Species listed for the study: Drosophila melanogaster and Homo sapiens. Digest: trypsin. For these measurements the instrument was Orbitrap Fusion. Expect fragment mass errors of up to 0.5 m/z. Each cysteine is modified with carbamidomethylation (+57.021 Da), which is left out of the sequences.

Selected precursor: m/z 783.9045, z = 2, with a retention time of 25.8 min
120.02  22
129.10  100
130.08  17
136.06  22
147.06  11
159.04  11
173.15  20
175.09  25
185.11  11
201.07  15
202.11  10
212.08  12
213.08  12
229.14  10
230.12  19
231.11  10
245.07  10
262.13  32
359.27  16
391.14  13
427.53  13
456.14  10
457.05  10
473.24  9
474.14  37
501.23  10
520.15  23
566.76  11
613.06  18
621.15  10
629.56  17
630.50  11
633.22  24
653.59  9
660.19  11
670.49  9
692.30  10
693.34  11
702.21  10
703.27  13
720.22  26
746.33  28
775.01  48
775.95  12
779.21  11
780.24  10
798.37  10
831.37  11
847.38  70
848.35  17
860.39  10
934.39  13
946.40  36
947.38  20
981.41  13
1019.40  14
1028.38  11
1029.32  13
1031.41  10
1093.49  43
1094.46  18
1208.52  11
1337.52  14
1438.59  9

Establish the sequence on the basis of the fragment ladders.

Precursor (2+) at m/z 783.9045: neutral mass 1565.794 Da.

y series, C-terminal residue first, counted from water plus a proton (19.018):
y1 175.09: +156.07 = R
y2 262.13: +87.04 = S
y3 391.14: +129.01 = E
y4 520.15: +129.01 = E
y5 633.22: +113.07 = L/I
y6 746.33: +113.11 = L/I
y7 847.38: +101.05 = T
y8 946.40: +99.02 = V
y9 1093.49: +147.09 = F
y10 1208.52: +115.03 = D
y11 1337.52: +129.00 = E
y12 1438.59: +101.07 = T
The last y ion falls 128.21 short of MH+, which corresponds to K/Q

b series | from N-terminus | start H+ (1.007):
b2 230.12: +229.11 = maybe D + N, or K/Q + T; order not shown
b3 359.27: +129.15 = E
b4 474.14: +114.87 = D
b5 621.15: +147.01 = F
b6 720.22: +99.07 = V
b8 934.39: +214.17 = maybe D + V, or L/I + T; order not shown

This spectrum was matched to KTEDFVTLLEESR, which has a computed mass of 1565.794 Da. The steps do not tell L from I or K from Q, so the letters chosen there are not shown by the ladders.

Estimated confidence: 99%
Peak annotations: 120.02 [imm(F)], 175.09 [y1], 212.08 [b2-H2O], 213.08 [b2-NH3], 230.12 [b2], 245.07 [y2-NH3], 262.13 [y2], 359.27 [b3], 391.14 [y3], 456.14 [b4-H2O], 457.05 [b4-NH3], 474.14 [b4], 520.15 [y4], 621.15 [b5], 633.22 [y5], 692.30 [a6], 702.21 [b6-H2O], 703.27 [b6-NH3], 720.22 [b6], 746.33 [y6], 775.01 [precursor-H2O(2+)], 847.38 [y7], 848.35 [y7 13C], 934.39 [b8], 946.40 [y8], 947.38 [y8 13C], 1093.49 [y9], 1094.46 [y9 13C], 1208.52 [y10], 1337.52 [y11], 1438.59 [y12]